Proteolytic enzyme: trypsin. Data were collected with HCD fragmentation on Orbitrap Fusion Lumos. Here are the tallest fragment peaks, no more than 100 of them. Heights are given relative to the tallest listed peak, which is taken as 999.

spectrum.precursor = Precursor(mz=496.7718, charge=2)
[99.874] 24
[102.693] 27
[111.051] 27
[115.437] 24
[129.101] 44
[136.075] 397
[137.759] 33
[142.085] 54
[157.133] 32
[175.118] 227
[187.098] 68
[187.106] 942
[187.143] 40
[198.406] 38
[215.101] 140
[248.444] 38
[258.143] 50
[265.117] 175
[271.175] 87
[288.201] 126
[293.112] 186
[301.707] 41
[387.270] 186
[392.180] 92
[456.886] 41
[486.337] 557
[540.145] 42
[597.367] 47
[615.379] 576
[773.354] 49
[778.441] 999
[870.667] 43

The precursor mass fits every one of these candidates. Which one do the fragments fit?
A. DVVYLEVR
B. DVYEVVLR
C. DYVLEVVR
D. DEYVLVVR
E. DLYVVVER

B.

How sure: 0.99
Assignments:
* 136.075 = Y immonium
* 175.118 = y1+
* 187.106 = a2+
* 215.101 = b2+
* 265.117 = int. YE-CO
* 271.175 = y2-NH3+
* 288.201 = y2+
* 293.112 = int. YE
* 387.270 = y3+
* 392.180 = int. VYE
* 486.337 = y4+
* 597.367 = y5-H2O+
* 615.379 = y5+
* 778.441 = y6+